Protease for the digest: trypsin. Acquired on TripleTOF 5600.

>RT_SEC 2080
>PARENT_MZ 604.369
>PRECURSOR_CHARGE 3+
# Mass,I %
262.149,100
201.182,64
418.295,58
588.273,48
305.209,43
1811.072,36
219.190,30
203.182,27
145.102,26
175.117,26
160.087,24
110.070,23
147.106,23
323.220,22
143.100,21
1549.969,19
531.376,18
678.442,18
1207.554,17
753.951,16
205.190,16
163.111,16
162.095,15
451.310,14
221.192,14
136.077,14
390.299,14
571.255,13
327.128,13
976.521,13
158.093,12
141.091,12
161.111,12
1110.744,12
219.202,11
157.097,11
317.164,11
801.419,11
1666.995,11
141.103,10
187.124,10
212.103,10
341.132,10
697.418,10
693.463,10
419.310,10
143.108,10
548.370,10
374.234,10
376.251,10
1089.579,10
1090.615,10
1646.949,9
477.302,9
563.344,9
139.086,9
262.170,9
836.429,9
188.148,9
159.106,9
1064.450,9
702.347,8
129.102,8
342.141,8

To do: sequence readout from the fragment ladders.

Precursor record: m/z 604.369 | charge 3+ | neutral mass 1810.085 Da.

y ladder as read from the C-terminus, with water plus a proton (19.018) as the base:
y1 175.117: +156.099 = R
y2 262.149: +87.032 = S
y(n) 588.273: +326.124 = a mass that would fit Y + Y
Taking the last y ion from MH+ leaves 1222.82 = unidentified residues

From the N-terminus, the b series, with one proton (1.007) as its origin:
b1 418.295: +417.288 = L/I with the terminal +304.21
b2 531.376: +113.081 = L/I
b3 678.442: +147.066 = F
b4 1110.744: +432.302 = K(+304.21)
b(n) 1549.969: +439.225 = unidentified residues
Subtract the last b ion from the whole peptide (MH+, less water): 243.11 = perhaps G + W (order unknown)

The complement of y 588.273 lies 113.08 from b 1110.744: L/I

Combined: [iTRAQ8plex]-LLFK[iTRAQ8plex]L[gap 326.124]SR. These steps give only the mass of each gap. Each L may be isoleucine.

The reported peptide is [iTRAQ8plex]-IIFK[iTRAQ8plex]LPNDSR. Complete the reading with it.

PND weighs 326.123, for the gap of 326.124.
Peptide mass: 1810.093 Da (calculated).

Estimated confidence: 99%
Matched peaks:
175.117 → y1
262.149 → y2
588.273 → y5
697.418 → y9++
418.295 → b1
531.376 → b2
678.442 → b3
1110.744 → b4
1549.969 → b8
158.093 → y1-NH3
571.255 → y5-NH3
390.299 → a1
327.128 → int(PND)
305.209 → whole tag